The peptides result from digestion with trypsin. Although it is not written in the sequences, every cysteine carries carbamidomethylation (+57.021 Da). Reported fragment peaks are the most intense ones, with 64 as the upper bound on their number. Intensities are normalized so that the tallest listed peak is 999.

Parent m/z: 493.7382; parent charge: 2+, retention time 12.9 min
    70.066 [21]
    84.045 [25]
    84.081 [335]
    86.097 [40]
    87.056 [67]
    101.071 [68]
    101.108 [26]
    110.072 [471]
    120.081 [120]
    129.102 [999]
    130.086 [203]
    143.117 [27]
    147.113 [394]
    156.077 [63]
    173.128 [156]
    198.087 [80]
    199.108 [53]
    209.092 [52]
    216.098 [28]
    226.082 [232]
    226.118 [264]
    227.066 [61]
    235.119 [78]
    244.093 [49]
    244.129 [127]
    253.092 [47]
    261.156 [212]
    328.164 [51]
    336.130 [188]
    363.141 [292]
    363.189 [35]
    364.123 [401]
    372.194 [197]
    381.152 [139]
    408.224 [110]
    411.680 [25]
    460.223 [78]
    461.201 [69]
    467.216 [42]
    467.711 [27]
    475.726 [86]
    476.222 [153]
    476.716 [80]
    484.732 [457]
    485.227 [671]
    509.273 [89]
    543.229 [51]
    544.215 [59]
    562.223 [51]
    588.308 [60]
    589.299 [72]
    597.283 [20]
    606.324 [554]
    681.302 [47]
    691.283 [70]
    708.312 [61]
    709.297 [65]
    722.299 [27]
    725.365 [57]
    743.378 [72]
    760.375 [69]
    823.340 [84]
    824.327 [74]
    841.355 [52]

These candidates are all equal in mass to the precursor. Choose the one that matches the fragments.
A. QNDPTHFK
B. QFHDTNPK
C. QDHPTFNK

C
Matched b and y ions per candidate: 1 for A, 1 for B and 9 for C.

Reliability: confident
Peak assignments: 129.102 = y1-H2O, 485.227 = prec-NH3++, 606.324 = y5, 110.072 = imm(H), 484.732 = prec-H2O++, 364.123 = b3-NH3, 147.113 = y1, 84.081 = imm(K-NH3), 363.141 = b3-H2O, 226.082 = b2-H2O, 261.156 = y2, 130.086 = y1-NH3, 372.194 = y6++, 381.152 = b3, 244.129 = y2-NH3, 120.081 = imm(F), 408.224 = y3, 509.273 = y4, 823.340 = b7-NH3, 235.119 = int(HP), 589.299 = y5-NH3, 743.378 = y6, 101.071 = a1, 87.056 = imm(N), 709.297 = b6-NH3, 227.066 = b2-NH3, 708.312 = b6-H2O, 588.308 = y5-H2O, 725.365 = y6-H2O, 199.108 = int(PT), 562.223 = b5-NH3, 244.093 = b2, 253.092 = int(DH), 363.189 = y6-H2O++, 216.098 = a2, 101.108 = imm(K), 411.680 = b7-H2O++, 84.045 = imm(Q-NH3), 70.066 = imm(P)